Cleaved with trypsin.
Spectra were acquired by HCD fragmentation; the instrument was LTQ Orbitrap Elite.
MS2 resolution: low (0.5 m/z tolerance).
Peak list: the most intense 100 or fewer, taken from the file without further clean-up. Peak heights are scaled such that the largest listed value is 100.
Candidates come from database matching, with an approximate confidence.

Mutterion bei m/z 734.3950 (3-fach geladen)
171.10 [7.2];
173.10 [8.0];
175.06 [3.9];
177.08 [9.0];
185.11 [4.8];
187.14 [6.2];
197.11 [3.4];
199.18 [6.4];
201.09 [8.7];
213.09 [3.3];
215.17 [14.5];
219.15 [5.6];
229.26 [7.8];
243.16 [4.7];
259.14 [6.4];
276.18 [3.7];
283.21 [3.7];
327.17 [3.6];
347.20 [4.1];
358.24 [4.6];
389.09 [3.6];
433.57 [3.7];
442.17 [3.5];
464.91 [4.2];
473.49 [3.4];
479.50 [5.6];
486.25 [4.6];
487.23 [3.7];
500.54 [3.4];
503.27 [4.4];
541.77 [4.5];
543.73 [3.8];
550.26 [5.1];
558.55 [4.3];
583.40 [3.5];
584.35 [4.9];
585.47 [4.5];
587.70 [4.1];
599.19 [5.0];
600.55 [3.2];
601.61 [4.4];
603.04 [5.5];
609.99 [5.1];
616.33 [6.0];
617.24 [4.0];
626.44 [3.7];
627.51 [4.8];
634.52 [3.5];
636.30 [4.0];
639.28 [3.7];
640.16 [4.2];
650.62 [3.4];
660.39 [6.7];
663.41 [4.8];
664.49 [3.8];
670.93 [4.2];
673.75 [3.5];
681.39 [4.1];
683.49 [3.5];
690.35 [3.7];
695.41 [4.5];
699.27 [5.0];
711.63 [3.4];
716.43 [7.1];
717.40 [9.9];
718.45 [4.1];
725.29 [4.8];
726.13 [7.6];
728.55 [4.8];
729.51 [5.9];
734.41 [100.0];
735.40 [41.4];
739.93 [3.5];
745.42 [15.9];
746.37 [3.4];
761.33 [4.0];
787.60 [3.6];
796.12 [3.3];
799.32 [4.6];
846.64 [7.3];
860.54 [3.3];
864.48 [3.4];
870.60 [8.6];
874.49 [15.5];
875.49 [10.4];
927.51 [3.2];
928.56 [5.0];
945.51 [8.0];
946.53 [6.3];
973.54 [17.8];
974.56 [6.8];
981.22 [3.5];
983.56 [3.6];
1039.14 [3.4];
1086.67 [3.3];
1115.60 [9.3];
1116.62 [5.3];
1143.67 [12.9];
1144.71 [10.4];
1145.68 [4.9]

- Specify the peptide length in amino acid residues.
  A total of 20 residues.

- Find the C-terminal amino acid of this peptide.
  Lysine, written K.

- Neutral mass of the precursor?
  2200.163 Da, obtained as 3 × (m/z − 1.00728).

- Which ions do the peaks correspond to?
  276.18 (y_2 +EK); 503.27 (y_4 +NL); 616.33 (y_5 +I); 745.42 (y_6 +E); 874.49 (y_7 +E); 973.54 (y_8 +V); 1086.67 (y_9 +I); 1143.67 (y_10 +G); 201.09 (b_2 +VT); 442.17 (b_5 +SGP); 945.51 (b_9); 1115.60 (b_11 +IG); 558.55 (b_11^2+); 486.25 (y_4-NH3); 327.17 (b_4-H2O); 927.51 (b_9-H2O); 173.10 (a_2 or b_4^2+); 746.37 (y_6 isotope); 875.49 (y_7 isotope); 974.56 (y_8 isotope); 1116.62 (b_11 isotope); 1144.71 (y_10 isotope)

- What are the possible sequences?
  {"VTSGPLENFIGIVEEINLEK": "99%"}

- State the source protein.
  Transcription termination/antitermination protein NusG (nusG, B8I5B4, Ruminiclostridium cellulolyticum), residues 127 to 146.

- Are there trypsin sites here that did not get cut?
  No site was missed.

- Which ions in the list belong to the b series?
  b2, b5, b9 and b11.